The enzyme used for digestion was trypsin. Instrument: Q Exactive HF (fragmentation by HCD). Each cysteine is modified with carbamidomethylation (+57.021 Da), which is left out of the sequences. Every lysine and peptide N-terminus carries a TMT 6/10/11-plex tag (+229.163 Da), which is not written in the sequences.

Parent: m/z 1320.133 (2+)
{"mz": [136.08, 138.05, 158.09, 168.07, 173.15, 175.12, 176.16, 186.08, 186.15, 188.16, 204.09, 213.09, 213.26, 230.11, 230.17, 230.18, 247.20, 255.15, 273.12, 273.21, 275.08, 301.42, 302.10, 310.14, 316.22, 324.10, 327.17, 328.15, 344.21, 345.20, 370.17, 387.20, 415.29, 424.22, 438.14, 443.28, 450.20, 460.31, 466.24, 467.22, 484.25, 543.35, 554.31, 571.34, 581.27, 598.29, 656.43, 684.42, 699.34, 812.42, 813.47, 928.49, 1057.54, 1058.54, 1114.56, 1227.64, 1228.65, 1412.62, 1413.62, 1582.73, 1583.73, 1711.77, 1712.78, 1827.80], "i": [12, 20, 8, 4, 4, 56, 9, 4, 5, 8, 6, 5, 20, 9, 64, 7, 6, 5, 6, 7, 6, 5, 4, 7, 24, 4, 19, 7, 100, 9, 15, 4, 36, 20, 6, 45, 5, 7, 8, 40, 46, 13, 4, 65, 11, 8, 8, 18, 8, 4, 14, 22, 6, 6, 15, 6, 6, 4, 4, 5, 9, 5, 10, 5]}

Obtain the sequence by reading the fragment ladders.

Precursor m/z 1320.133 at 2+ works out to 2638.251 Da neutral mass.

With water plus a proton (19.018) as the starting point, the y ladder from the C-terminus reads:
y1 175.12: +156.10 = R
y3 387.20: +212.08 = a gap, perhaps D + P
y4 484.25: +97.05 = P
y5 598.29: +114.04 = N
y6 699.34: +101.05 = T
y7 812.42: +113.08 = L/I
y? 1412.62: +600.20 = a gap (residues unknown)
y? 1582.73: +170.11 = a gap, perhaps A + V, or G + L/I
y? 1711.77: +129.04 = E
Subtracting the last y ion from MH+: 927.49 = a gap (residues unknown)

Series: b; read from: N-terminus; start: a proton (1.007):
b1 344.21: +343.20 = N with the terminal +229.16
b2 443.28: +99.07 = V
b3 571.34: +128.06 = Q
b4 684.42: +113.08 = L/I
b5 813.47: +129.05 = E
b6 928.49: +115.02 = D
b7 1057.54: +129.05 = E
b8 1114.56: +57.02 = G
b9 1227.64: +113.08 = L/I

So far the sequence reads NVQLEDEGL[600.20 Da]LTNP[212.08 Da]R, with masses in place of the unread parts. Each L may be isoleucine.

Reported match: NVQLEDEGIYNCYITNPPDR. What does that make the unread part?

- YNC(cam)Y: calculated 600.200, observed 600.20
- PD: calculated 212.080, observed 212.08
Total: 2638.254 Da calculated, 2638.251 Da from the precursor.

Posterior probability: 0.99
Peaks accounted for:
  344.21 b(1)
  571.34 b(3)
  230.17 cleaved tag
  175.12 y(1)
  484.25 y(4)
  443.28 b(2)
  467.22 y(4)-NH3
  415.29 a(2)
  316.22 a(1)
  928.49 b(6)
  684.42 b(4)
  370.17 y(3)-NH3
  1114.56 b(8)
  813.47 b(5)
  543.35 a(3)
  136.08 imm Y
  581.27 y(5)-NH3
  1583.73 y(13)+i
  598.29 y(5)
  158.09 y(1)-NH3
  699.34 y(6)
  466.24 y(4)-H2O
  656.43 a(4)
  310.14 internal PPD
  273.12 y(2)-NH3
  1058.54 b(7)+i
  438.14 internal YNC
  1228.65 b(9)+i
  1057.54 b(7)
  275.08 internal NC
  1227.64 b(9)
  1582.73 y(13)
  213.09 internal PD
  1711.77 y(14)
  387.20 y(3)
  812.42 y(7)
  554.31 b(3)-NH3
  302.10 internal DEG
  1413.62 y(11)+i
  324.10 internal CY
  1412.62 y(11)